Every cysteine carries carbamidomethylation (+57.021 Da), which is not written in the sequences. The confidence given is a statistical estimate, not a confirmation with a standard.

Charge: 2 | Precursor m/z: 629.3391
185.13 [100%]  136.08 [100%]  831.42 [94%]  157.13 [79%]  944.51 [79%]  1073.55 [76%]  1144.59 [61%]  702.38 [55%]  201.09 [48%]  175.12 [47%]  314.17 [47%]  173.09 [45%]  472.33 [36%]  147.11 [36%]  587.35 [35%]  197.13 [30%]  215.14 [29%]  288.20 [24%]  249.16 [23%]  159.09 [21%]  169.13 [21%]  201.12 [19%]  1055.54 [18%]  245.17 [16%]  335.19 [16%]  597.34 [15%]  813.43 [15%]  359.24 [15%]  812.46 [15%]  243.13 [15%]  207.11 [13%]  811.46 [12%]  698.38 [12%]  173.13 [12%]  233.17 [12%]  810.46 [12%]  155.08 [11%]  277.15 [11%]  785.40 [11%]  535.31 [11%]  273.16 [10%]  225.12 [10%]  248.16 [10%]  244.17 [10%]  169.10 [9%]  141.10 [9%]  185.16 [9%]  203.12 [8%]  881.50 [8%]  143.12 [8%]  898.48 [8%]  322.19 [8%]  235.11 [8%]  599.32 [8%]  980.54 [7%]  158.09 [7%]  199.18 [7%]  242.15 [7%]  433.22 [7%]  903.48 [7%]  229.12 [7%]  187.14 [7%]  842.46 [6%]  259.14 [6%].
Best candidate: IAELEDDLALR - 0.99
Modifications: none | Mass error: +1.9 ppm | Cleavages seen: 10 of 10 | Neutral mass: 1256.664 Da | Order not shown by the fragments: none
Peaks accounted for: 175.12 (y1), 288.20 (y2), 359.24 (y3), 472.33 (y4), 587.35 (y5), 702.38 (y6), 831.42 (y7), 944.51 (y8), 1073.55 (y9), 1144.59 (y10), 185.13 (b2), 314.17 (b3), 158.09 (y1-NH3), 1055.54 (y9-H2O), 157.13 (a2), 173.09 (AE-CO internal), 201.09 (AE internal), 201.12 (DL-CO internal), 215.14 (EL-CO internal), 225.12 (EL-H2O internal), 229.12 (DL internal), 243.13 (EL internal)

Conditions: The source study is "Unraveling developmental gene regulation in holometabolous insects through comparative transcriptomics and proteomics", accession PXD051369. Origin (species): Bombyx mori. Sample conditions: material: whole animal; time: egg, freshly laid (white); stage: egg. The proteins had been digested by trypsin. Tandem mass spectra were obtained on Orbitrap Exploris 480 by means of HCD fragmentation.